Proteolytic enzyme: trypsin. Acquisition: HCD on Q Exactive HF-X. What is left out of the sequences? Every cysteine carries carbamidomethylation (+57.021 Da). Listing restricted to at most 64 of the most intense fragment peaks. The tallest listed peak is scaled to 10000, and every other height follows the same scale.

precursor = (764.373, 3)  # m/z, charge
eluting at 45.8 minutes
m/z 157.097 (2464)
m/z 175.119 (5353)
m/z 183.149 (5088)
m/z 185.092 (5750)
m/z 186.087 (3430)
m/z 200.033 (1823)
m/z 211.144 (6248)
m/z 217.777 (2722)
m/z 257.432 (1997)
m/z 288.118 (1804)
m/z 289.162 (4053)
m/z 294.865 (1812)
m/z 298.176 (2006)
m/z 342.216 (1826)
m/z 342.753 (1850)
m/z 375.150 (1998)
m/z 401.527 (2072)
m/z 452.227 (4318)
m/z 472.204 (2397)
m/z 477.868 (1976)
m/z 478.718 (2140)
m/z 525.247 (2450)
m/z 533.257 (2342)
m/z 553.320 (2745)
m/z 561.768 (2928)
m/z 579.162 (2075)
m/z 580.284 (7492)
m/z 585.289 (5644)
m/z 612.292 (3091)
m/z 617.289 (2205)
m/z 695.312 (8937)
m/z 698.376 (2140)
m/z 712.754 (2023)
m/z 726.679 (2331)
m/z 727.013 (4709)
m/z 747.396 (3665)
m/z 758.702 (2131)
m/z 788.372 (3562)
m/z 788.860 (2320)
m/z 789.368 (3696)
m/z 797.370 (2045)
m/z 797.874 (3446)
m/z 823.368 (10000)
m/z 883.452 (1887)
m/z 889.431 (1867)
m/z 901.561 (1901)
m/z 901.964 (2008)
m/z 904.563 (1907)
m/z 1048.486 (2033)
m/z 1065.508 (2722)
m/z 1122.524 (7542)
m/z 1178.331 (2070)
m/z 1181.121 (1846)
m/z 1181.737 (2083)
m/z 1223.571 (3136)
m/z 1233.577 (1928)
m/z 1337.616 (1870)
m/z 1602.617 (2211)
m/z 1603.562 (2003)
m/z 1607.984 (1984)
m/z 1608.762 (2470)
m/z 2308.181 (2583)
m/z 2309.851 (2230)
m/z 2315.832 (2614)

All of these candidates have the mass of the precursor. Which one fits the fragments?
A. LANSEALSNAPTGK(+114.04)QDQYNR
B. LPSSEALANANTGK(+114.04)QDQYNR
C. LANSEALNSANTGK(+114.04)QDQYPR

Candidate B. b and y ion matches: 12 for A, 20 for B and 1 for C.

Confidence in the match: 99%
Peak identities: {"internal PS-28": 157.097, "y1": 175.119, "a2": 183.149, "internal PS": 185.092, "internal AN": 186.087, "b2": 211.144, "internal SEA": 288.118, "y2": 289.162, "b3": 298.176, "internal SSEA": 375.150, "y3": 452.227, "internal PSSEA": 472.204, "y7^2+": 533.257, "y8^2+": 561.768, "y4": 580.284, "b6": 585.289, "y9^2+": 612.292, "y5": 695.312, "b7": 698.376, "y19^3+": 726.679, "y19^3+ isotope": 727.013, "precursor-17^3+": 758.702, "y13-18^2+": 788.372, "y13-17^2+": 788.860, "y13-17^2+ isotope": 789.368, "y13^2+": 797.370, "y13^2+ isotope": 797.874, "y6": 823.368, "b9": 883.452, "y15^2+": 889.431, "y7-17": 1048.486, "y7": 1065.508, "y8": 1122.524, "y9": 1223.571, "y10": 1337.616}